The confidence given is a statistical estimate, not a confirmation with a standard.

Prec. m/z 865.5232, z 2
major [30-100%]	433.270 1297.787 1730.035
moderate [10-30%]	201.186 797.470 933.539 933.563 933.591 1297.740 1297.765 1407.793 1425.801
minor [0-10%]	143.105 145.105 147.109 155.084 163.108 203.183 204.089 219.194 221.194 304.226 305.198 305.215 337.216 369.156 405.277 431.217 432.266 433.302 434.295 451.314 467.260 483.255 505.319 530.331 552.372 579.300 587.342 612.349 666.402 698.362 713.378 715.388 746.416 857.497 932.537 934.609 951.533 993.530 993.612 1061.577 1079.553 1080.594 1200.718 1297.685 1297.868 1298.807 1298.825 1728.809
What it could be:
1) [+304.2054]-QPGPIPGINTK[+304.2054] (prob. 99%)
Monoisotopic mass: 1729.0348 Da; Intensity explained: 55%; From protein: Lactoylglutathione lyase (Ahy_A04g021207, A0A445DJL0); Organism: Arachis hypogaea; Stretches of unproven order: P4-I5, P6-G7
Peak identities:
| m/z | ion |
|---|---|
| 405.277 | a1 |
| 433.270 | b1 |
| 433.302 | y1-H2O |
| 434.295 | y1-NH3 |
| 451.314 | y1 |
| 483.255 | int(PGINT) |
| 530.331 | b2 |
| 552.372 | y2 |
| 587.342 | b3 |
| 666.402 | y3 |
| 797.470 | b5 |
| 933.539 | b7-H2O |
| 933.563 | y6 |
| 951.533 | b7 |
| 1200.718 | y9 |
| 1297.787 | y10 |
| 1730.035 | precursor |

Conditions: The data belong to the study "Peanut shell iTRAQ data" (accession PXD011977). organism=Arachis hypogaea. Experimental condition: run type: fraction series; material: shell; extract: high-pH reversed-phase peptide fraction; itraq channels: mixed treatment conditions. The proteins had been digested by trypsin. MS/MS acquired on TripleTOF 5600.